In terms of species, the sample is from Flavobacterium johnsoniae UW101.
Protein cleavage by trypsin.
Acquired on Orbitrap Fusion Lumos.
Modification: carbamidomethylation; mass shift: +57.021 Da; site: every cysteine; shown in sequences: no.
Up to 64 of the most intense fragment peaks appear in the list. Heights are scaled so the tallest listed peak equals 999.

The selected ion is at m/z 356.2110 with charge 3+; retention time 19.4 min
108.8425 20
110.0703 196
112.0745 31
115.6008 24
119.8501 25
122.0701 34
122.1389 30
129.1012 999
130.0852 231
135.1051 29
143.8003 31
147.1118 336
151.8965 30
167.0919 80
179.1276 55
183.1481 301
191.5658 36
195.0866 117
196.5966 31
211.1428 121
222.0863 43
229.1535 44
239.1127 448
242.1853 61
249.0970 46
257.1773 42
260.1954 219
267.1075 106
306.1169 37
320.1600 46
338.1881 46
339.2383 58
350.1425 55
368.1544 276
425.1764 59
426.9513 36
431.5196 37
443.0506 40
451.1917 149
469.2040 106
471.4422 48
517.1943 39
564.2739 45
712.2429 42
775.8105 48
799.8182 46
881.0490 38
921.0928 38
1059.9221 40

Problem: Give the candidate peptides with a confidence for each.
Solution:
- THETLKPLK: 99%

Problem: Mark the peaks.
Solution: 110.0703 (imm H); 129.1012 (y1-18); 130.0852 (y1-17); 147.1118 (y1); 179.1276 (y3(2+)); 183.1481 (internal PL-28); 211.1428 (internal PL); 239.1127 (b2); 242.1853 (y2-18); 249.0970 (internal HE-18); 260.1954 (y2); 267.1075 (internal HE); 339.2383 (y3-18); 350.1425 (b3-18); 368.1544 (b3); 451.1917 (b4-18); 469.2040 (b4); 564.2739 (b5-18)

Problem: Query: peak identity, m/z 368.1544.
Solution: m/z 368.1544, ion b3, the first 3 residues (THE), charge 1+.

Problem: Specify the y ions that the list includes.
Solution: y1, y2 and y3.